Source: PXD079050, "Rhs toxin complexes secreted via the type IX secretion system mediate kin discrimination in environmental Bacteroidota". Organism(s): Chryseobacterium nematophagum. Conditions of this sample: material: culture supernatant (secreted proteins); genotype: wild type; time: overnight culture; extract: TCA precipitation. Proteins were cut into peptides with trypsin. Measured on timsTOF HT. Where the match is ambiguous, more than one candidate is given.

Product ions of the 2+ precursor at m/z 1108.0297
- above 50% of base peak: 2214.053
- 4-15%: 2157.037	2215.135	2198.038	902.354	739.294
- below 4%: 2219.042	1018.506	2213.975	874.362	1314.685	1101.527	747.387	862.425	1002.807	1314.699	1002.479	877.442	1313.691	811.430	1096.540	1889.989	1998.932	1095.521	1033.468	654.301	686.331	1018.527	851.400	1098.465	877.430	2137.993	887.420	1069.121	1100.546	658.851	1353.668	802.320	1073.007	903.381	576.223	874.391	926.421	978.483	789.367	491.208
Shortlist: {"SPEFDYYPVVGVSWTQANR": 0.90}
Modified residues: none; Molecular formula: C102H143N25O31; Mass error: +3.0 ppm; Cleavages seen: 6 of 18; Protein: Gliding motility lipoprotein GldJ (gldJ, A0A3M7TE84); Residues: 157-175; Species: Chryseobacterium nematophagum; Precursor neutral mass: 2214.045 Da; Stretches of unproven order: S1-D5, P8-V9, G11-V12, S13-R19
Assigned peaks:
ion	m/z
y7+	862.425
y9+	1018.506
y12+	1313.691
b5+	576.223
b6+	739.294
b7+	902.354
b9+	1098.465
y10-NH3+	1100.546
a7+	874.362
y12+ 13C	1314.685
y12+ 13C	1314.699